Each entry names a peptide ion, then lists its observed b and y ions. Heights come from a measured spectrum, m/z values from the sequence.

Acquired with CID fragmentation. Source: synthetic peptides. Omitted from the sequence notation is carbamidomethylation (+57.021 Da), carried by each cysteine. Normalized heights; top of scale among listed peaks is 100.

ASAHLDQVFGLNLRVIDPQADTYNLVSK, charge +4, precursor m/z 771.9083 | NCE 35
412.729	5	y7++
446.297	1	y4+
505.761	1	y9++
508.276	1	b14+++
513.754	2	b10++
541.298	1	b15+++
560.340	5	y5+
569.791	2	y10++
570.296	3	b11++
578.993	2	b16+++
611.335	2	y16+++
617.336	2	b17+++
618.317	33	y11++
627.317	3	b12++
649.350	5	y17+++
675.830	24	y12++
683.859	5	b13++
687.044	4	y18+++
692.373	3	b19+++
706.051	4	y19+++
716.052	29	b20+++
723.404	15	y6+
754.394	6	b21+++
755.074	4	y20+++
761.910	3	b14++
788.077	8	b22+++
811.444	15	b15++
822.410	5	b8+
824.451	8	y7+
842.431	1	b23+++
859.957	3	y15++
867.986	72	b16++
869.126	30	y23+++
880.445	5	b24+++
906.820	3	y24+++
916.499	5	y16++
918.140	19	b25+++
925.500	100	b17++
939.478	19	y8+
952.507	3	y25+++
969.479	3	b9+
974.026	6	b18++
976.186	1	y26+++
980.173	2	b27+++
1010.515	13	y9+
1026.500	2	b10+
1030.063	2	y18++
1038.055	14	b19++
1058.573	5	y19++
1073.574	7	b20++
1132.108	2	y20++
1139.584	1	b11+
1350.654	2	y12+

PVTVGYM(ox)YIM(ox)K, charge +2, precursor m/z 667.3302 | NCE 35
197.128	6	b2+
294.148	6	y2+
298.176	18	b3+
397.245	11	b4+
407.232	4	y3+
454.266	5	b5+
469.212	2	y7++
518.746	10	y8++
569.270	13	y9++
570.296	14	y4+
617.329	7	b6+
618.804	4	y10++
717.331	11	y5+
764.365	5	b7+
880.394	26	y6+
927.428	4	b8+
937.416	100	y7+
1036.484	29	y8+
1040.512	7	b9+
1137.532	77	y9+
1187.547	7	b10+
1236.600	3	y10+

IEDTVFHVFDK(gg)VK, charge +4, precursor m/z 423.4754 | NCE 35
147.113	6	y1+
243.134	25	b2+
244.663	5	y3++
246.181	11	y2+
329.519	2	y7+++
358.161	5	b3+
375.711	2	y5++
378.542	3	y8+++
411.564	4	y9+++
445.247	6	y10+++
459.209	11	b4+
471.240	5	b8++
482.574	12	b11+++
483.589	35	y11+++
488.319	9	y3+
493.775	13	y7++
515.596	15	b12+++
526.603	72	y12+++
544.774	2	b9++
558.277	5	b5+
567.309	100	y8++
602.288	6	b10++
603.346	9	y4+
616.843	48	y9++
667.367	13	y10++
723.357	3	b11++
724.880	2	y11++
750.414	4	y5+
849.483	2	y6+

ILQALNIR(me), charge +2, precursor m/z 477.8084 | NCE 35
189.135	6	y1+
227.175	36	b2+
265.176	1	y4++
302.219	12	y2+
355.234	68	b3+
364.724	84	y6++
416.262	32	y3+
421.266	17	y7++
426.271	23	b4+
529.346	31	y4+
539.355	18	b5+
600.383	71	y5+
653.398	5	b6+
728.441	100	y6+
766.482	5	b7+
841.525	2	y7+

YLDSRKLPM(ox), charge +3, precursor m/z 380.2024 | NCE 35
166.053	6	y1+
263.106	4	y2+
277.155	15	b2+
318.161	3	b5++
330.697	4	y5++
374.213	55	y6++
392.182	20	b3+
431.726	100	y7++
438.751	2	b7++
479.214	5	b4+
487.277	14	b8++
488.268	85	y8++
504.285	1	y4+
660.386	2	y5+

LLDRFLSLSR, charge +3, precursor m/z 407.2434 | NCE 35
227.175	15	b2+
231.637	3	y4++
262.151	7	y2+
288.179	1	y5++
323.190	2	b5++
342.202	1	b3+
375.235	8	y3+
379.732	22	b6++
423.248	3	b7++
439.764	3	y7++
462.267	36	y4+
479.790	1	b8++
497.277	100	y8++
498.303	65	b4+
553.819	24	y9++
575.351	2	y5+
645.372	8	b5+
758.456	3	b6+

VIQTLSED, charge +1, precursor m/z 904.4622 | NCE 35
341.218	6	b3+
350.119	1	y3+
442.266	12	b4+
555.350	80	b5+
564.251	24	y5+
642.382	44	b6+
692.310	23	y6+
771.425	100	b7+
805.394	3	y7+

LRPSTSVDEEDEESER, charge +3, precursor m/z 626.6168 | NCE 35
227.642	1	b4++
270.192	18	b2+
304.162	12	y2+
325.143	1	y5++
371.216	10	b7++
382.656	4	y6++
391.194	42	y3+
428.730	29	b8++
447.178	6	y7++
454.277	2	b4+
493.251	37	b9++
511.699	11	y8++
520.236	45	y4+
555.325	4	b5+
557.772	100	b10++
569.213	16	y9++
615.286	59	b11++
618.747	9	y10++
642.357	17	b6+
649.279	31	y5+
662.263	1	y11++
679.807	53	b12++
741.425	37	b7+
744.328	62	b13++
764.306	80	y6+
787.844	22	b14++
804.829	21	y14++
852.366	24	b15++
856.452	17	b8+
893.348	36	y7+
985.495	11	b9+
1022.391	12	y8+
1114.537	5	b10+
1137.418	14	y9+
1229.564	1	b11+

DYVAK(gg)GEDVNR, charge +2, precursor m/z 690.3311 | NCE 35
279.098	50	b2+
289.162	18	y2+
378.166	52	b3+
388.230	69	y3+
449.203	24	b4+
466.233	25	y7++
501.752	68	y8++
503.257	75	y4+
551.286	98	y9++
632.300	18	y5+
632.818	100	y10++
748.362	6	b6+
877.405	15	b7+
931.459	73	y7+
992.432	16	b8+
1002.496	94	y8+
1091.500	14	b9+
1101.565	10	y9+
1205.543	8	b10+

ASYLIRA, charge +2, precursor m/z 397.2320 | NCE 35
159.076	27	b2+
246.156	22	y2+
318.197	83	y5++
322.140	19	b3+
352.708	69	b6++
359.240	86	y3+
361.713	9	y6++
435.224	44	b4+
472.324	76	y4+
548.308	14	b5+
635.388	100	y5+
704.409	9	b6+
722.420	5	y6+

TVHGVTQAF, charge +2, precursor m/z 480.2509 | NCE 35
166.086	44	y1+
201.123	2	b2+
237.123	29	y2+
338.182	4	b3+
362.193	4	b7++
365.182	5	y3+
380.193	18	y7++
395.204	26	b4+
397.711	80	b8++
429.727	2	y8++
466.230	21	y4+
494.272	25	b5+
565.298	2	y5+
595.320	9	b6+
622.320	2	y6+
723.378	42	b7+
759.378	6	y7+
794.416	100	b8+

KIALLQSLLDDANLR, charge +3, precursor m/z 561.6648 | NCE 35
175.119	7	y1+
242.186	5	b2+
288.203	7	y2+
313.223	4	b3+
334.229	4	b6++
352.172	7	y6++
377.745	7	b7++
402.246	20	y3+
408.714	29	y7++
426.307	55	b4+
434.287	16	b8++
465.256	25	y8++
473.283	23	y4+
490.829	36	b9++
508.772	9	y9++
539.392	30	b5+
548.342	32	b10++
572.801	9	y10++
588.310	30	y5+
605.856	18	b11++
629.344	11	y11++
641.374	25	b12++
667.450	11	b6+
685.886	9	y12++
698.396	11	b13++
703.337	100	y6+
721.404	11	y13++
754.482	18	b7+
777.946	14	y14++
816.421	57	y7+
867.566	29	b8+
929.505	2	y8+
980.650	5	b9+
1016.537	4	y9+